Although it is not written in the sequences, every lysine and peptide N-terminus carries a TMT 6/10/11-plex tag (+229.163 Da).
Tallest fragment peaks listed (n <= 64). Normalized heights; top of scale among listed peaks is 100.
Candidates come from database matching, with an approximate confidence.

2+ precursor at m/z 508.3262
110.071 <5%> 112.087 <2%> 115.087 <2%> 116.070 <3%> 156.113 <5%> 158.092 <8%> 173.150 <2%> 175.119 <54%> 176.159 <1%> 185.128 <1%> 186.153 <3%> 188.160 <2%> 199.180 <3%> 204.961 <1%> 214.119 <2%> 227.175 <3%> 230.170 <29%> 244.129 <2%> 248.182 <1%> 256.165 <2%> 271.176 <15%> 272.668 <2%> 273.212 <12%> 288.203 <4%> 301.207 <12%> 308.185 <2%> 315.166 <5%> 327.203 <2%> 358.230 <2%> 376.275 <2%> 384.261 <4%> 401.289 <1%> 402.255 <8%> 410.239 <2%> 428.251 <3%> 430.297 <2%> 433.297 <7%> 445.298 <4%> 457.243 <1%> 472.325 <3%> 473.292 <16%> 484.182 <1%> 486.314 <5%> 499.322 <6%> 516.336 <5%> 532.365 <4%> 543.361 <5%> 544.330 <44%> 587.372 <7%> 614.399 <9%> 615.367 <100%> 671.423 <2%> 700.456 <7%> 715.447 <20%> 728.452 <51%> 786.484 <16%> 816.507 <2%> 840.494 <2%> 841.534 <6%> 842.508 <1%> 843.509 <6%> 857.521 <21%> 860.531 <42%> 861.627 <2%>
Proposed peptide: ATAAALLR (confident, 99%)
Formula: C42[13C]4H83N12[15N]O12
Monoisotopic mass: 1014.6389 Da
Precursor mass error: -1.0 ppm
Explained intensity: 75%
Taxon: Canis lupus
Order not shown by the fragments: none
Matched peaks:
175.119 y_1
288.203 y_2
401.289 y_3
472.325 y_4
543.361 y_5
614.399 y_6
715.447 y_7
358.230 y_7^2
301.207 b_1
402.255 b_2
473.292 b_3
544.330 b_4
615.367 b_5
728.452 b_6
841.534 b_7
158.092 y_1-NH3
271.176 y_2-NH3
384.261 y_3-NH3
273.212 a_1
445.298 a_3
516.336 a_4
587.372 a_5
700.456 a_6
499.322 precursor-H2O^2
185.128 int AL
199.180 int LL-CO
214.119 int AAA
227.175 int LL
244.129 int TAA
256.165 int AAL
315.166 int TAAA
327.203 int AAAL
112.087 imm R-NH3
230.170 tag ion

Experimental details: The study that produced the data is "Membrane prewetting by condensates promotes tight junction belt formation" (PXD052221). Sampled organism(s): Canis lupus familiaris. The sample: strain: MDCK-II. The proteins underwent trypsin digestion. Acquired on Orbitrap Fusion Lumos.